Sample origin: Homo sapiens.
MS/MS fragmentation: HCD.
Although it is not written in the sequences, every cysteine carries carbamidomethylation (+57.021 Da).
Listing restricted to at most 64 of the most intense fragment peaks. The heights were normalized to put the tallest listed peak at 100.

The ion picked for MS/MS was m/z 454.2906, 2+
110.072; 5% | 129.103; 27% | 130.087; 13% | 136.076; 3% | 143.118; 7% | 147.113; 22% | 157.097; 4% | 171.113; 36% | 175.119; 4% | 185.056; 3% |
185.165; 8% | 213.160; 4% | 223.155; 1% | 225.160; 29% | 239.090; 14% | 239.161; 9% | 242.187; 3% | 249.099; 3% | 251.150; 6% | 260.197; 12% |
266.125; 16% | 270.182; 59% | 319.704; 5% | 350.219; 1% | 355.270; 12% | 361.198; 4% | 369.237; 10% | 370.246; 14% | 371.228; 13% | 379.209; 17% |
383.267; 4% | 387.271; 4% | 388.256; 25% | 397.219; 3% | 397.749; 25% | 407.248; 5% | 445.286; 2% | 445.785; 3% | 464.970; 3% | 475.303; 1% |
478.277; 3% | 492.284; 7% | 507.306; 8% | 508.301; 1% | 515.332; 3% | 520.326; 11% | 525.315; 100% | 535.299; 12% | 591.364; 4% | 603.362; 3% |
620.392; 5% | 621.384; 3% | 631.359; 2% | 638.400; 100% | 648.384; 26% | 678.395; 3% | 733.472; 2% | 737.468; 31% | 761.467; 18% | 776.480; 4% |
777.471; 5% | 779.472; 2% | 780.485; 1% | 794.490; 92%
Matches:
1. IGVLHQLK (near certain, 99%)
Mods: none
Elemental formula: C42H74N12O10
Error: +1.7 ppm
Matched intensity: 85%
Source protein: Max-like protein X (MLX, Q9UH92)
Organism: Homo sapiens
Neutral mass: 906.567 Da
Peak annotations:
110.072; 5% imm H | 129.103; 27% y1-H2O+ | 130.087; 13% y1-NH3+ | 136.076; 3% n/a | 143.118; 7% a2+ | 147.113; 22% y1+ | 157.097; 4% internal-GV | 171.113; 36% b2+ | 175.119; 4% n/a | 185.056; 3% n/a |
185.165; 8% internal-VL-CO | 213.160; 4% internal-VL | 223.155; 1% internal-LH-CO | 225.160; 29% n/a | 239.090; 14% n/a | 239.161; 9% n/a | 242.187; 3% a3+ | 249.099; 3% n/a | 251.150; 6% internal-LH | 260.197; 12% y2+ |
266.125; 16% internal-HQ | 270.182; 59% b3+ | 319.704; 5% y5++ | 350.219; 1% internal-VLH | 355.270; 12% a4+ | 361.198; 4% n/a | 369.237; 10% y6++ | 370.246; 14% y3-H2O+ | 371.228; 13% y3-NH3+ | 379.209; 17% internal-LHQ |
383.267; 4% b4+ | 387.271; 4% n/a | 388.256; 25% y3+ | 397.219; 3% n/a | 397.749; 25% y7++ | 407.248; 5% n/a | 445.286; 2% prec-H2O++ | 445.785; 3% prec-H2O++ isotope | 464.970; 3% n/a | 475.303; 1% n/a |
478.277; 3% internal-VLHQ | 492.284; 7% n/a | 507.306; 8% y4-H2O+ | 508.301; 1% n/a | 515.332; 3% n/a | 520.326; 11% b5+ | 525.315; 100% y4+ | 535.299; 12% n/a | 591.364; 4% n/a | 603.362; 3% n/a |
620.392; 5% a6+ | 621.384; 3% n/a | 631.359; 2% b6-NH3+ | 638.400; 100% y5+ | 648.384; 26% b6+ | 678.395; 3% n/a | 733.472; 2% a7+ | 737.468; 31% y6+ | 761.467; 18% b7+ | 776.480; 4% n/a |
777.471; 5% y7-NH3+ | 779.472; 2% n/a | 780.485; 1% n/a | 794.490; 92% y7+